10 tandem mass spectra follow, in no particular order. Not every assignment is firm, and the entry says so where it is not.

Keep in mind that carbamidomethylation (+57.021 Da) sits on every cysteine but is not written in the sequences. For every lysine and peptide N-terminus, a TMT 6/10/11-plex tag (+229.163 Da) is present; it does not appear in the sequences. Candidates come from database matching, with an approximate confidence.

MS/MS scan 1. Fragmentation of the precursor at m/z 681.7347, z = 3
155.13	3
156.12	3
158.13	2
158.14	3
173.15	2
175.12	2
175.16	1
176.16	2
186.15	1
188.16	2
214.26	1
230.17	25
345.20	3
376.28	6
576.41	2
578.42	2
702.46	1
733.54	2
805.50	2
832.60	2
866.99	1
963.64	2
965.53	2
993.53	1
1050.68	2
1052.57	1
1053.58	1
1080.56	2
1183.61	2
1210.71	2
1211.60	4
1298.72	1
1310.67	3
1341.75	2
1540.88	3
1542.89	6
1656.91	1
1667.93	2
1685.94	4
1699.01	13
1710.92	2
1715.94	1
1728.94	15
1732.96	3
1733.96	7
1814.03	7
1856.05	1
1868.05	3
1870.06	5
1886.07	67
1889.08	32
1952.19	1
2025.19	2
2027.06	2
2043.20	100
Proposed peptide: DKMCSMVKK
Estimated confidence: highly likely
Elemental formula: C77[13C]16H163N17[15N]4O22S3; Matched intensity: 49%; Protein: Small ribosomal subunit protein eS1 (RPS3A, P61247); Neutral mass: 2042.182 Da
Fragment annotation:
| m/z | ion |
|---|---|
| 230.17 | tag ion |
| 345.20 | b1 |
| 376.28 | y1 |
| 702.46 | b2 |
| 733.54 | y2 |
| 805.50 | a3 |
| 832.60 | y3 |
| 963.64 | y4 |
| 965.53 | a4 |
| 993.53 | b4 |
| 1050.68 | y5 |
| 1052.57 | a5 |
| 1080.56 | b5 |
| 1183.61 | a6 |
| 1210.71 | y6 |
| 1211.60 | b6 |
| 1310.67 | b7 |
| 1341.75 | y7 |
| 1667.93 | b8 |
| 1699.01 | y8 |
| 2043.20 | prec |

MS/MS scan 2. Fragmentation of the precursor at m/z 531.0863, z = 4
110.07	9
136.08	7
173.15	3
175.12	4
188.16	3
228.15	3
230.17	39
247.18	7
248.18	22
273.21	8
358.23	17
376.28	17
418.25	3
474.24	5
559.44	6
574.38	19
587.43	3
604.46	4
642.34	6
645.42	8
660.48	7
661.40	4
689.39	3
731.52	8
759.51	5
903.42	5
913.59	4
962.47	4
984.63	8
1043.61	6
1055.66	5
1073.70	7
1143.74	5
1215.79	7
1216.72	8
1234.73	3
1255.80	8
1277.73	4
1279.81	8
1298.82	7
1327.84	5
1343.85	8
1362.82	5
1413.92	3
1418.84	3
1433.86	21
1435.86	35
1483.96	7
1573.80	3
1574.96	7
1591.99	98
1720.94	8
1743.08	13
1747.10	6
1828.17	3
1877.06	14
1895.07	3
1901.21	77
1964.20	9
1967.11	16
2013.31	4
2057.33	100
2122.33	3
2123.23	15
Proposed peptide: KTAM(ox)AAAKAPTK
Estimated confidence: highly likely
Elemental formula: C83[13C]16H173N19[15N]4O24S; Matched intensity: 23%; Protein: Large ribosomal subunit protein eL24 (RPL24, P83731); Neutral mass: 2120.316 Da
Fragment annotation:
| m/z | ion |
|---|---|
| 230.17 | tag ion |
| 376.28 | y1 |
| 559.44 | a1 |
| 574.38 | y3 |
| 587.43 | b1 |
| 645.42 | y4 |
| 660.48 | a2 |
| 731.52 | a3 |
| 759.51 | b3 |
| 913.59 | b5-CH4SO |
| 984.63 | b6-CH4SO |
| 1055.66 | b7-CH4SO |
| 1073.70 | y6 |
| 1215.79 | y8 |
| 1298.82 | y9-CH4SO |
| 1362.82 | y9 |
| 1433.86 | y10 |
| 1483.96 | b9-CH4SO |

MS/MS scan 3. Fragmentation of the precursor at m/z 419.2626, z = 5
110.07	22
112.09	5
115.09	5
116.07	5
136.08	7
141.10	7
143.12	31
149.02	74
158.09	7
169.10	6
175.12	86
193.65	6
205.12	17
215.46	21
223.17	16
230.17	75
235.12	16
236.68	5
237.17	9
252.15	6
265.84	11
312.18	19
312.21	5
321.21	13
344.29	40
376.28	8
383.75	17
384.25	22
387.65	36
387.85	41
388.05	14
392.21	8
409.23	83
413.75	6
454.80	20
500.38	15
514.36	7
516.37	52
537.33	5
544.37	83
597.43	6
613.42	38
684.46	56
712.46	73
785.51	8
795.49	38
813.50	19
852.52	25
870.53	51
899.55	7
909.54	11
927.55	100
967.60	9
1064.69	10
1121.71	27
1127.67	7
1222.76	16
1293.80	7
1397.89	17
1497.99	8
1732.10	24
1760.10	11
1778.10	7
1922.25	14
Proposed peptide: no peptide assigned
Neutral mass: 2091.277 Da

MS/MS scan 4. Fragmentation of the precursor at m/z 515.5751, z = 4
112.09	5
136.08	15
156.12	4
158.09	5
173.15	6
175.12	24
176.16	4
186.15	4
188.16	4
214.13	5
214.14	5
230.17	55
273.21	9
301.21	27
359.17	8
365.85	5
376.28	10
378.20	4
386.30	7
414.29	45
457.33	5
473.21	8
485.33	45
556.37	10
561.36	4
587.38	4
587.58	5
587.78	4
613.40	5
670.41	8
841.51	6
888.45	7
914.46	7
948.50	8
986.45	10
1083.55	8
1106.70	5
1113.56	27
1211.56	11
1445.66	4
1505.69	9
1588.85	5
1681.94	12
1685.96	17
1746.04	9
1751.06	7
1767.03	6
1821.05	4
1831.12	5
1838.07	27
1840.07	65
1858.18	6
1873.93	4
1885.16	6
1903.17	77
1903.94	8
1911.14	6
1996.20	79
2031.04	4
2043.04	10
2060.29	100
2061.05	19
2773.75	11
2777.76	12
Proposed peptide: no reliable match
Neutral mass: 2058.271 Da

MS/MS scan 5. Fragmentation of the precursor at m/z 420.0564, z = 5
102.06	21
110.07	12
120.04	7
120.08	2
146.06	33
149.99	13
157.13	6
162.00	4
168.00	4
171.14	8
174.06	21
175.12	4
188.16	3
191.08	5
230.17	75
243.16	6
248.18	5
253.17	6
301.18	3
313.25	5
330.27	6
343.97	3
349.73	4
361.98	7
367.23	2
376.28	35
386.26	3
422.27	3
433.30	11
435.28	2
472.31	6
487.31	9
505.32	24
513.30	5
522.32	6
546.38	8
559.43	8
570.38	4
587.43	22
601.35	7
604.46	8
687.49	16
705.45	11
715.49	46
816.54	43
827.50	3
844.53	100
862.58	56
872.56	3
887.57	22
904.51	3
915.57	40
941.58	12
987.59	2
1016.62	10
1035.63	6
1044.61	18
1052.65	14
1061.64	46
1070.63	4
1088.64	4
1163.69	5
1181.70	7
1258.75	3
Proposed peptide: GAEKTAAKM(ox)EK
Estimated confidence: less likely
Neutral mass: 2095.246 Da
Fragment annotation:
| m/z | ion |
|---|---|
| 102.06 | imm E |
| 230.17 | tag ion |
| 253.17 | y2^2+ |
| 376.28 | y1 |
| 487.31 | y2-H2O |
| 505.32 | y2 |
| 816.54 | a4 |
| 827.50 | b4-NH3 |
| 844.53 | b4 |
| 1016.62 | b6 |
| 1070.63 | b7-NH3 |

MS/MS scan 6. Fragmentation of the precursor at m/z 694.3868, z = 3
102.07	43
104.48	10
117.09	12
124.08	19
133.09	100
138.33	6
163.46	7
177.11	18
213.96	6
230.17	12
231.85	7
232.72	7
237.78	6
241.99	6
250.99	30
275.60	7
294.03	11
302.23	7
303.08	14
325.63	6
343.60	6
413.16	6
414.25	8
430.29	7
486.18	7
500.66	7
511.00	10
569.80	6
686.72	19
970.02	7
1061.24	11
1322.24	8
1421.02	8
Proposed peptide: none found
Neutral mass: 2080.139 Da

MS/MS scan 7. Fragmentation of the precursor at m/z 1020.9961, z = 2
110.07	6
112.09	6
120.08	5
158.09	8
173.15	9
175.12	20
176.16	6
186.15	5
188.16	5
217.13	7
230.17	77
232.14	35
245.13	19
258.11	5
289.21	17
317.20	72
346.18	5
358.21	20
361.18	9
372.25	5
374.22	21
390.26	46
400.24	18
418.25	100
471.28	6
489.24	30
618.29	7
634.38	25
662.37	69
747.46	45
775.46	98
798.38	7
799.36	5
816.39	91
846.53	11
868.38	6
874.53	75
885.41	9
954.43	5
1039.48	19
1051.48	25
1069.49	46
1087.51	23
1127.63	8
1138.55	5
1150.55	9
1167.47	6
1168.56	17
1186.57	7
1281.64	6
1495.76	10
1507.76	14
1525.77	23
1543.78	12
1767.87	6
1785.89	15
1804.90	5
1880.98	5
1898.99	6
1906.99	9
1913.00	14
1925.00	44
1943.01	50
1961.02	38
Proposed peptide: not identified
Neutral mass: 2039.978 Da

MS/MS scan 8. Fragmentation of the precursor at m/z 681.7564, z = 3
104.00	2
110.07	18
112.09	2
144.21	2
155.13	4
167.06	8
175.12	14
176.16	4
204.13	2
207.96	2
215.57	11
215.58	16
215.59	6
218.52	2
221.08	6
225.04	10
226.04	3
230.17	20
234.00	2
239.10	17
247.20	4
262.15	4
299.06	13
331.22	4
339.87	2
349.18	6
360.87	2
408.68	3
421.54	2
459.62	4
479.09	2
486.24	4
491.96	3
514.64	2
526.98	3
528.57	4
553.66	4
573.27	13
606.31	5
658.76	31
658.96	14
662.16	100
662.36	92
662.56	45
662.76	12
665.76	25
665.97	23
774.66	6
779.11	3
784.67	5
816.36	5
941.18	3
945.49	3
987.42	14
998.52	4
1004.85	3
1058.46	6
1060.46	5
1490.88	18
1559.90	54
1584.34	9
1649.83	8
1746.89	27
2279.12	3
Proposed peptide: unidentified
Neutral mass: 2042.247 Da

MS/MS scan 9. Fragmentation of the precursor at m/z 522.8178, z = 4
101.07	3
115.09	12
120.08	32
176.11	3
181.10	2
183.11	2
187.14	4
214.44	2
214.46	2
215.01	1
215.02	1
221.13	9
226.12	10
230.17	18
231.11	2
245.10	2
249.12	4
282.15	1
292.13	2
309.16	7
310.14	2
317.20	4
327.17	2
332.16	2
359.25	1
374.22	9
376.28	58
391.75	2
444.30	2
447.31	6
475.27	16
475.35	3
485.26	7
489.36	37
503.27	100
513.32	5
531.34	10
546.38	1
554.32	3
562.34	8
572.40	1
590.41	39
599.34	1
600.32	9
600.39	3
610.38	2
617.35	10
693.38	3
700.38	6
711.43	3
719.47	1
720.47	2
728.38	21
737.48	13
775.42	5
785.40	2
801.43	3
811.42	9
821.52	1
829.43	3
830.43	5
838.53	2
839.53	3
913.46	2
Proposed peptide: none found
Neutral mass: 2087.242 Da

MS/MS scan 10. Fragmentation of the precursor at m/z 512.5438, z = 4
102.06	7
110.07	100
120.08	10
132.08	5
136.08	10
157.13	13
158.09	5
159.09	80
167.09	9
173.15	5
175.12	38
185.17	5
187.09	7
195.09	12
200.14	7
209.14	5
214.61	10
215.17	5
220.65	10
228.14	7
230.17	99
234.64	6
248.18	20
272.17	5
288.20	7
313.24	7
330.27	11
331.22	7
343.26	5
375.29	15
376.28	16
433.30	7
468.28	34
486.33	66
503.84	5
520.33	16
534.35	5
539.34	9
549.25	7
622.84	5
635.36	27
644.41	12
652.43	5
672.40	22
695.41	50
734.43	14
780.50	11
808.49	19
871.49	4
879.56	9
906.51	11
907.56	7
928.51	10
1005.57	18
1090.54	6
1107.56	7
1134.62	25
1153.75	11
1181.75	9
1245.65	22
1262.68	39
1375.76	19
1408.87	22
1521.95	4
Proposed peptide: unknown
Neutral mass: 2046.146 Da

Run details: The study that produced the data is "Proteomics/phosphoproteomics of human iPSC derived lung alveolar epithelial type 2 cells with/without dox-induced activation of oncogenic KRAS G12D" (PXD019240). The sample was prepared from Homo sapiens. Enzymatic digestion was performed using trypsin. The peptides were measured on Q Exactive HF-X. Fragment m/z values are singly charged equivalents where a charge could be assigned, and as recorded otherwise.